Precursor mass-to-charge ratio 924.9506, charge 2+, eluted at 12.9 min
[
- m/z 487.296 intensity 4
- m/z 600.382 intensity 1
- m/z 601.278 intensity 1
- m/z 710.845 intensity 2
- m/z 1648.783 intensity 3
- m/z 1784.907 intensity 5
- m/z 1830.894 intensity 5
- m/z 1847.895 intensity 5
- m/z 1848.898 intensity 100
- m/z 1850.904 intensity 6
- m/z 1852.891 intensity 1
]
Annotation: 487.296 y4 | 600.382 y5 | 710.845 y13²⁺ | 1648.783 y15 | 601.278 b6 | 1848.898 precursor
Peptide matches: {"VTLDGDSEEM(+15.99)GVIPSKR": "strong"}
PTMs: oxidation on M10
Calculated monoisotopic mass: 1847.8935 Da
Precursor mass error: -3.7 ppm
Bond coverage: 5 of 16
Protein match: Disks large homolog 2 (Dlg2, Q91XM9)
Location: 584-600
Taxon: Mus musculus
Observed mass: 1847.887 Da
Stretches of unproven order: V1-T2, L3-D4, G5-D6, S7-V12, P14-R17

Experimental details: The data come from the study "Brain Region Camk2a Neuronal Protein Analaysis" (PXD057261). Sample organism: Mus musculus. The sample: extract: BONCAT-labelled protein enrichment (DBCO beads). Cleaved with trypsin. Spectrometer: timsTOF Pro.